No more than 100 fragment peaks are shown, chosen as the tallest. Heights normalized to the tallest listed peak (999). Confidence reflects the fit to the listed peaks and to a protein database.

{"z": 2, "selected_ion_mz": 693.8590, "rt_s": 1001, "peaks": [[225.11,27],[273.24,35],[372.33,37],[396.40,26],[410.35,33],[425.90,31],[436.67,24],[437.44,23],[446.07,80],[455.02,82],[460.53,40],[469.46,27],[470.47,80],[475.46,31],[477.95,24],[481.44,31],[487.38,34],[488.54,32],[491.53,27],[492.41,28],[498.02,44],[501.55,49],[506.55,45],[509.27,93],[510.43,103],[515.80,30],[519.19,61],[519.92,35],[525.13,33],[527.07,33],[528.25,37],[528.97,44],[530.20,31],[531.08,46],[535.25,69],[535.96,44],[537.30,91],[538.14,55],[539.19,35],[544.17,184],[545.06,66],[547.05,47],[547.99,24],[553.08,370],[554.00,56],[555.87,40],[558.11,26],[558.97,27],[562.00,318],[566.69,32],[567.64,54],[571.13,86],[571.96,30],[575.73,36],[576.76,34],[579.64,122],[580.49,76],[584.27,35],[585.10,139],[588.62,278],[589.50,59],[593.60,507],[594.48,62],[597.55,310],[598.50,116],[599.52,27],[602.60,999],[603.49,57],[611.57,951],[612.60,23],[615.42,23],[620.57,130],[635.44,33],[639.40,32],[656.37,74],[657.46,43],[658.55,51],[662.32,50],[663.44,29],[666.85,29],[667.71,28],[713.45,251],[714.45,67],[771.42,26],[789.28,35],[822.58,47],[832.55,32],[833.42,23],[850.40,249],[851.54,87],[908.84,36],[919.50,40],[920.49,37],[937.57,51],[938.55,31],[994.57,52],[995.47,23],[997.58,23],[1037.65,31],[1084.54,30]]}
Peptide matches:
#1 ALERKDHSGQVF, secure
Modified residues: none
Theoretical neutral mass: 1385.7052 Da
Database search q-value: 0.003
Organism: Homo sapiens
Observed mass: 1385.703 Da
Order not fixed by the main ion series: A1-D6
Peak identities: y5+ (537.30) | b6+ (713.45) | b7+ +H (850.40) | b8+ +S (937.57) | b9+ +G (994.57) | b10++ +Q (562.00) | b11++ +V (611.57) | y6-H2O+ (656.37) | y7-H2O+ (771.42) | b7-H2O+ (832.55) | b8-H2O+ (919.50) | b6+ iso1 (714.45) | b7+ iso1 (851.54) | b8+ iso1 (938.55) | b9+ iso1 (995.47)

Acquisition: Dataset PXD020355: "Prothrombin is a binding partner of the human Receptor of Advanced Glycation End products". The sample analysed here came from Homo sapiens. Sample details: material: plasma; extract: pull-down eluate, SDS-PAGE gel band, trypsin and chymotrypsin in-gel digest; fraction: gel spot 35. The proteins underwent chymotrypsin digestion. MS instrument: LTQ Orbitrap | fragmentation: CID. Fragment tolerance: 0.5 m/z.